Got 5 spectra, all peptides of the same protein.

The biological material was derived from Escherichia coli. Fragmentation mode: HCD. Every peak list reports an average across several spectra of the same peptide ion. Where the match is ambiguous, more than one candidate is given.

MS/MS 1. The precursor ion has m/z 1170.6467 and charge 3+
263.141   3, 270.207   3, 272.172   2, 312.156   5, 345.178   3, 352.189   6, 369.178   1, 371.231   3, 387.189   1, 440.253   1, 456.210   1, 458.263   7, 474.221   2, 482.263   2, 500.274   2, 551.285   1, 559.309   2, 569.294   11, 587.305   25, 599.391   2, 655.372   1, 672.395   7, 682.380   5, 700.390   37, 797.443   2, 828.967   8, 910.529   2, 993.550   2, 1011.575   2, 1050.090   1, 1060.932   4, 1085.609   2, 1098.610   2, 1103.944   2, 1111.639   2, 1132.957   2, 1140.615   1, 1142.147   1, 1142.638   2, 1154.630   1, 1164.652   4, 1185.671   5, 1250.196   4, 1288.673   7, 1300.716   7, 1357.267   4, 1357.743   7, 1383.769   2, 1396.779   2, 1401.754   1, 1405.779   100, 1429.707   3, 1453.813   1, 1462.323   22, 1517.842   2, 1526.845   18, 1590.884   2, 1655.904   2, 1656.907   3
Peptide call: LSEKELPLTESLALTIDRVIPYWNETILPR
Posterior probability: 0.99
Ions assigned: y2 = 272.172 | y5 = 599.391 | y10 = 1288.673 | y11 = 1401.754 | y13^2+ = 828.967 | y16^2+ = 993.550 | y17^2+ = 1050.090 | y18^2+ = 1085.609 | y19^2+ = 1142.147 | y20^2+ = 1185.671 | y21^2+ = 1250.196 | y22^2+ = 1300.716 | y24^2+ = 1405.779 | y25^2+ = 1462.323 | y26^2+ = 1526.845 | y27^2+ = 1590.884 | y27^3+ = 1060.932 | y28^3+ = 1103.944 | y29^3+ = 1132.957 | b4 = 458.263 | b5 = 587.305 | b6 = 700.390 | b7 = 797.443 | b8 = 910.529 | b9 = 1011.575 | b10 = 1140.615 | b20^2+ = 1111.639 | y24-H2O^2+ = 1396.779 | y25-NH3^2+ = 1453.813 | y26-H2O^2+ = 1517.842 | b3-H2O = 312.156 | b4-H2O = 440.253 | b5-H2O = 569.294 | b6-H2O = 682.380 | a5 = 559.309 | a6 = 672.395 | p-H2O^3+ = 1164.652 | internal SEK = 345.178 | internal EKE-H2O = 369.178 | internal KEL = 371.231 | internal EKE = 387.189 | internal SEKE = 474.221 | internal EKEL = 500.274 | y19^2+ isotope = 1142.638

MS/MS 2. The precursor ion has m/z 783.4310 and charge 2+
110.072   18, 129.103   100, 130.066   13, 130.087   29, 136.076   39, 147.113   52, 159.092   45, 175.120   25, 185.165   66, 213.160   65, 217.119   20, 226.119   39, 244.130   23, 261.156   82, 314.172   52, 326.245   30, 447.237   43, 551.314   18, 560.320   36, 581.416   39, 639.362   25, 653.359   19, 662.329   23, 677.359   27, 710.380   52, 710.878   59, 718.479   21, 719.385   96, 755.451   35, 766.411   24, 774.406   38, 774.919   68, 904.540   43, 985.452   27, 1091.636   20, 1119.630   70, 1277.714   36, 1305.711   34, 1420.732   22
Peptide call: LVLVRHGESQWNK
Posterior probability: 0.99
Ions assigned: y1 = 147.113 | y2 = 261.156 | y3 = 447.237 | y5 = 662.329 | y8 = 985.452 | y11^2+ = 677.359 | b2 = 213.160 | b3 = 326.245 | b5 = 581.416 | b6 = 718.479 | b8 = 904.540 | b10 = 1119.630 | b10^2+ = 560.320 | b11 = 1305.711 | b11^2+ = 653.359 | b12^2+ = 710.380 | y1-H2O = 129.103 | y1-NH3 = 130.087 | y2-NH3 = 244.130 | b10-H2O^2+ = 551.314 | a2 = 185.165 | a10 = 1091.636 | a11 = 1277.714 | p-NH3^2+ = 774.919 | Imm-H = 110.072 | Imm-W = 159.092 | b12^2+ isotope = 710.878

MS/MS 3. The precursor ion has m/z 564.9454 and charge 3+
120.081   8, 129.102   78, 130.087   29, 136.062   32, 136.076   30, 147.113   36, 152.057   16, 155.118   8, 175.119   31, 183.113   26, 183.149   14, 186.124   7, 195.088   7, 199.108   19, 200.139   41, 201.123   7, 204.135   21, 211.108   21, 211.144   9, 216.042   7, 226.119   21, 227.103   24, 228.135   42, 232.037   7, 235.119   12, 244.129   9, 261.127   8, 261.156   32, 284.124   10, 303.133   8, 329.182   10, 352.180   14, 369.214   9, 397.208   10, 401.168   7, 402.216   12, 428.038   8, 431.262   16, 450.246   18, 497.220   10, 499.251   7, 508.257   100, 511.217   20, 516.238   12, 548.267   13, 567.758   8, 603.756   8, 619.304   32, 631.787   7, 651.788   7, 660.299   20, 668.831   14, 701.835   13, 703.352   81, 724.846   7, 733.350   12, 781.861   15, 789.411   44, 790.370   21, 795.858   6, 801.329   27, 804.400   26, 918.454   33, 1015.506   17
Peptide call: LNERH[Phospho]YGALQGLNK
Posterior probability: 0.99
Ions assigned: y1 = 147.113 | y2 = 261.156 | y4 = 431.262 | y11^2+ = 668.831 | y12^2+ = 733.350 | y13^2+ = 790.370 | b2 = 228.135 | b8^2+ = 511.217 | b9^2+ = 567.758 | b10^2+ = 631.787 | b11^2+ = 660.299 | y1-H2O = 129.102 | y1-NH3 = 130.087 | y2-NH3 = 244.129 | y13-NH3^2+ = 781.861 | b2-NH3 = 211.108 | b11-NH3^2+ = 651.788 | a2 = 200.139 | a3 = 329.182 | Imm-Y = 136.076

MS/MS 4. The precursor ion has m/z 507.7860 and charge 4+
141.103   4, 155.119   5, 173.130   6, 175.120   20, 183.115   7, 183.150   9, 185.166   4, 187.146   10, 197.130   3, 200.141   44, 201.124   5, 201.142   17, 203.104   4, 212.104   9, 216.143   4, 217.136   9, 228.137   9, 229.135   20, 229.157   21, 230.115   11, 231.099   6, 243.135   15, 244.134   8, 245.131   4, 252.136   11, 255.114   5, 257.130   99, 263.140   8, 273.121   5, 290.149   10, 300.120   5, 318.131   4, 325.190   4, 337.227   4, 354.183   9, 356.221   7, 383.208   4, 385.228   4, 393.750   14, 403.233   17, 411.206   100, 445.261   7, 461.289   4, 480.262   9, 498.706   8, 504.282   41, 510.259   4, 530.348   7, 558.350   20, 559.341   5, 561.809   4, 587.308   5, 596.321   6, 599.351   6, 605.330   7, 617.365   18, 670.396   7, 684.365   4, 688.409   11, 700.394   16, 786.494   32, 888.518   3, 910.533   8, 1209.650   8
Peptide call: LSEKELPLTESLALTIDR
Posterior probability: 0.99
Ions assigned: y1 = 175.120 | y2 = 290.149 | y3 = 403.233 | y4 = 504.282 | y5 = 617.365 | y6 = 688.409 | y8 = 888.518 | b2 = 201.124 | b5 = 587.308 | b6 = 700.394 | b8 = 910.533 | y2-NH3 = 273.121 | y3-H2O = 385.228 | y4-NH3^2+ = 244.134 | y5-H2O = 599.351 | y6-H2O = 670.396 | b2-H2O = 183.115 | b10-H2O^2+ = 561.809 | b11-H2O = 1209.650 | b11-H2O^2+ = 605.330 | a2 = 173.130 | internal TES-H2O = 300.120 | internal TES = 318.131

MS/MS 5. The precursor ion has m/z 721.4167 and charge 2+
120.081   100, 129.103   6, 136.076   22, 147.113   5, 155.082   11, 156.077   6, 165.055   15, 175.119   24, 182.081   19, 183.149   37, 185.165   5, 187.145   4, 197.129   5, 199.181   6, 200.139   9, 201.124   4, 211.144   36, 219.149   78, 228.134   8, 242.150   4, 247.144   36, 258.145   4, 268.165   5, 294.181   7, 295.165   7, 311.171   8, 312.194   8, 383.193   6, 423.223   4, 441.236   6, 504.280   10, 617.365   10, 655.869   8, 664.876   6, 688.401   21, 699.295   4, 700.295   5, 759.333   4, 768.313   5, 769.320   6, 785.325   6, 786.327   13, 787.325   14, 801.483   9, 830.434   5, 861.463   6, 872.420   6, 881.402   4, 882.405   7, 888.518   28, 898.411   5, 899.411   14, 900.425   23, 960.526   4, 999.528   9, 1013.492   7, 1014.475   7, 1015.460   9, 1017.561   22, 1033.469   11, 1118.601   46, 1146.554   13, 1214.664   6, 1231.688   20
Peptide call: LPLTESLALTIDR
Posterior probability: 0.99
Ions assigned: y1 = 175.119 | y4 = 504.280 | y5 = 617.365 | y6 = 688.401 | y7 = 801.483 | y8 = 888.518 | y9 = 1017.561 | y10 = 1118.601 | y11 = 1231.688 | y12^2+ = 664.876 | b2 = 211.144 | y11-NH3 = 1214.664 | y12-H2O^2+ = 655.869 | a2 = 183.149 | internal PLT-H2O = 294.181 | internal PLT = 312.194 | internal PLTE = 441.236

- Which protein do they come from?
  2,3-bisphosphoglycerate-dependent phosphoglycerate mutase (gpmA, P62707).

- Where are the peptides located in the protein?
  LVLVRHGESQWNK (6-18), LNERHYGALQGLNK (87-100), LSEKELPLTESLALTIDR (143-160), LSEKELPLTESLALTIDRVIPYWNETILPR (143-172), LPLTESLALTIDR (148-160).

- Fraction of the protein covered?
  Coverage by residue: 57 of 250 (23%).